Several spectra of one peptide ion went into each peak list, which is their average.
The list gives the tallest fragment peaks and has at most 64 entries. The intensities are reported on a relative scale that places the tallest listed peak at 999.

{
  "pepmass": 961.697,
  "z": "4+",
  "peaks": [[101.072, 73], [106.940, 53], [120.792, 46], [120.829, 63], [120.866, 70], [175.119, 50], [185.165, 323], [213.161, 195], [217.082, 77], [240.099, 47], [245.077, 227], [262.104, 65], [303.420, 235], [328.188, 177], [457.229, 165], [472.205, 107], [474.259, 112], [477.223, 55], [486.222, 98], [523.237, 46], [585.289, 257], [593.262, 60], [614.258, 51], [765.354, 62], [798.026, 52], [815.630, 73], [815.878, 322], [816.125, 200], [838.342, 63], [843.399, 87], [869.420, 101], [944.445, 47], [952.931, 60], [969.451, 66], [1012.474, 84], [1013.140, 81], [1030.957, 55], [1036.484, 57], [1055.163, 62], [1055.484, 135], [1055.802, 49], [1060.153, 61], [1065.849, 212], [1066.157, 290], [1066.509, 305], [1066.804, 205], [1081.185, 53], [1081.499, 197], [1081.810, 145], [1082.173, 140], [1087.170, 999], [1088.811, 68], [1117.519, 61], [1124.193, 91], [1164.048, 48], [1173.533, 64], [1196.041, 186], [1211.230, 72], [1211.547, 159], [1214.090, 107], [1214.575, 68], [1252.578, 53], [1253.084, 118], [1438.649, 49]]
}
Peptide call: IVDEQPGAEC[+57.0215]QLIGTATGKQSNWLSGQHGEEGGSM[+15.9949]R (prob. 0.90)
Monoisotopic mass: 3842.7588 Da
Explained intensity: 41%
Source protein: Uncharacterized protein YjeI (yjeI, P0AF70)
Residues: 34-69
Fragment matches:
1087.17  y31+++
185.17  a2
585.29  b5
1081.50  y20++
213.16  b2
1196.04  y23++
328.19  b3
457.23  b4
1211.55  y34+++ isotope
1253.08  y24++ isotope
472.21  int VDEQ
101.07  immonium Q
1211.23  y34+++
838.34  y8
1030.96  y19++
1252.58  y24++
175.12  y1
1164.05  y23-CH4SO++
523.24  y5

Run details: The sample originates from Escherichia coli. Fragmentation | HCD.